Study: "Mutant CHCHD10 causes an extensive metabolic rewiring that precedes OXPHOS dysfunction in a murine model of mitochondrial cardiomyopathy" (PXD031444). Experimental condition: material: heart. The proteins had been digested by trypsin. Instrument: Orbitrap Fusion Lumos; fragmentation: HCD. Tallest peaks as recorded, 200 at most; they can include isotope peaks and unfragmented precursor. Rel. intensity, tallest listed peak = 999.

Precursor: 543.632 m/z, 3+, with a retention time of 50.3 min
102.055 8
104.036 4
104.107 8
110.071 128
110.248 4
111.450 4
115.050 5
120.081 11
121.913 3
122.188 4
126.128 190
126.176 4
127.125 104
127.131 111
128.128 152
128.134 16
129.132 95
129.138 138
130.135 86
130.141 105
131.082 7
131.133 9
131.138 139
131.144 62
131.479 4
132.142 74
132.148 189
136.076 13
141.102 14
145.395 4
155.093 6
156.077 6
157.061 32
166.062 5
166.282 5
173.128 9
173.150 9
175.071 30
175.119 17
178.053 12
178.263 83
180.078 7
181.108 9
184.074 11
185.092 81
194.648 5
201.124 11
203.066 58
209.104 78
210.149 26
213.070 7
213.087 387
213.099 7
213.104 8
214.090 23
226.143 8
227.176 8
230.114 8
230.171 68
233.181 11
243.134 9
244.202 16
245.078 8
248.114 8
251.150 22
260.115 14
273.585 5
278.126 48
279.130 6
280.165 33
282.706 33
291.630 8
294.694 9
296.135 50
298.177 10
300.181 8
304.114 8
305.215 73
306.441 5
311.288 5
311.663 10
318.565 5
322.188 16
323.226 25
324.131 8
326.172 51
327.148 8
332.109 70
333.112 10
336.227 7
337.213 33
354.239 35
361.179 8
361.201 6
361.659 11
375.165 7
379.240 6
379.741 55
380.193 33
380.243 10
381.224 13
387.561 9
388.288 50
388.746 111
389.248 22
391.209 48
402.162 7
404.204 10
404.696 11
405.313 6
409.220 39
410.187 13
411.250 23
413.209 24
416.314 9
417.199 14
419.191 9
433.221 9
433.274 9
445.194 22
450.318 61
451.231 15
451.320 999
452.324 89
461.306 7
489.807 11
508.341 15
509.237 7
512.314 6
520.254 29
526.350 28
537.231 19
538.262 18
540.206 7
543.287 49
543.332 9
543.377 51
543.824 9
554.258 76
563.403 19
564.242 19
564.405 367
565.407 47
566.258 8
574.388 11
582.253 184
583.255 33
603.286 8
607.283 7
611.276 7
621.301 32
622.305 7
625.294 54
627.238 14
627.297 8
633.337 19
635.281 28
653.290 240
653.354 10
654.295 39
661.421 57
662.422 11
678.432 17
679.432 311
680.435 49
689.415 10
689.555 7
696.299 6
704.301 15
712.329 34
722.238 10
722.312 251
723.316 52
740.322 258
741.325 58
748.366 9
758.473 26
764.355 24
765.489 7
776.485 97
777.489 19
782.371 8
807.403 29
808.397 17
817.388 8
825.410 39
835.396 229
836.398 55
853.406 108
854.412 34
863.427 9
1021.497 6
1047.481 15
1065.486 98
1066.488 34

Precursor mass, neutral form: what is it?
Applying (m/z − 1.00728) × 3 yields 1627.874 Da.

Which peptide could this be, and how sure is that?
SDEIHASLPDLK[TMTpro]
How sure: confident, 99%

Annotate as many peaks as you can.
  102.055 imm. E
  110.071 imm. H
  126.128 tag reporter
  127.125 tag reporter
  127.131 tag reporter
  128.128 tag reporter
  128.134 tag reporter
  129.132 tag reporter
  129.138 tag reporter
  130.135 tag reporter
  130.141 tag reporter
  131.133 tag reporter
  131.138 tag reporter
  131.144 tag reporter
  132.142 tag reporter
  132.148 tag reporter
  173.128 internal SL-CO
  175.071 a2
  181.108 internal HA-CO
  185.092 internal PD-CO
  201.124 internal SL
  203.066 b2
  209.104 internal HA
  213.087 internal PD
  214.090 internal PD isotope
  243.134 internal EI
  245.078 internal DE
  251.150 internal IH
  278.126 internal HAS-H2O
  279.130 internal HAS-H2O isotope
  280.165 internal SLP-H2O
  282.706 y2++
  291.630 b5++
  296.135 internal HAS
  298.177 internal SLP
  304.114 a3
  305.215 intact tag
  322.188 internal IHA
  326.172 internal LPD
  327.148 b6++
  332.109 b3
  333.112 b3 isotope
  361.659 b7-H2O++
  379.741 y4-H2O++
  380.193 internal EIH
  380.243 y4-H2O++ isotope
  388.746 y4++
  389.248 y4++ isotope
  409.220 internal IHAS
  417.199 a4
  445.194 b4
  451.231 internal EIHA
  451.320 y1
  452.324 y1 isotope
  554.258 a5
  564.242 b5-H2O
  564.405 y2
  565.407 y2 isotope
  582.253 b5
  583.255 b5 isotope
  625.294 a6
  635.281 b6-H2O
  653.290 b6
  654.295 b6 isotope
  661.421 y3-H2O
  662.422 y3-H2O isotope
  679.432 y3
  680.435 y3 isotope
  712.329 a7
  722.312 b7-H2O
  723.316 b7-H2O isotope
  740.322 b7
  741.325 b7 isotope
  758.473 y4-H2O
  776.485 y4
  777.489 y4 isotope
  825.410 a8
  835.396 b8-H2O
  836.398 b8-H2O isotope
  853.406 b8
  854.412 b8 isotope
  1047.481 b10-H2O
  1065.486 b10
  1066.488 b10 isotope

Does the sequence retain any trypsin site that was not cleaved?
There are none.

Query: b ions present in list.
b2, b3, b4, b5, b6, b7, b8 and b10.

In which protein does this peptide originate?
MICOS complex subunit Mic27 (Apool, Q78IK4), residues 204 to 215.

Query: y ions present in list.
y1, y2, y3 and y4.